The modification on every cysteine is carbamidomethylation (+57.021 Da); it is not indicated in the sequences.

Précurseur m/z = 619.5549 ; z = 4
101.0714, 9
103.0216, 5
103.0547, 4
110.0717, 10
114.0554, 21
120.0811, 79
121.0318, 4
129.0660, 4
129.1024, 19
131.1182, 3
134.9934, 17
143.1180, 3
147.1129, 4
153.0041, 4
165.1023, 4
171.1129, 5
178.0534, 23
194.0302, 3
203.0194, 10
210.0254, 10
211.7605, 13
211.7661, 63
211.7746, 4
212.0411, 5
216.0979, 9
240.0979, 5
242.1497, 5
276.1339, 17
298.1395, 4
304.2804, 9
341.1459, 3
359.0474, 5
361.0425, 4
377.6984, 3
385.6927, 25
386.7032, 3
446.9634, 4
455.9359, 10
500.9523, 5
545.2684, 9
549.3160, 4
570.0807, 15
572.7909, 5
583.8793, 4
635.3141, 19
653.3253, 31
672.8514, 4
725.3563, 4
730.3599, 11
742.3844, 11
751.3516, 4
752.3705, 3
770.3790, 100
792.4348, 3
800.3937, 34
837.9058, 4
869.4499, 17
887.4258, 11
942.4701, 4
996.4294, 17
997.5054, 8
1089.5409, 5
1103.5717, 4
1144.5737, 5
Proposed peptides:
* KPEGGPSFSQDTVFQVPQSSHSK as its M+1 isotope (90%)
Mods: none; Share of listed intensity explained: 56%; Cleavages seen: 11 of 22; Stretches of unproven order: K1-S7, T12-V13, P17-Q18, S19-S22
Annotation: imm(Q) 101.0714, imm(H) 110.0717, imm(F) 120.0811, y1-H2O 129.1024, y1 147.1129, SQ internal 216.0979, FQ internal 276.1339, PEGG internal 341.1459, y7++ 385.6927, y5 545.2684, y10++ 572.7909, b7-H2O 635.3141, b7 653.3253, y12++ 672.8514, y13++ 730.3599, y7-H2O 752.3705, y7 770.3790, b8 800.3937, y15++ 837.9058, y8 869.4499, b9 887.4258, y9 997.5054, y10 1144.5737

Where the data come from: The material is from Homo sapiens. Experimental condition: strain: U2OS; material: cells; extract: SUMO-modified peptides enriched; method: Q Exactive HF, unfractionated; fraction: unfractionated. Digestion: trypsin. The data were collected using HCD fragmentation.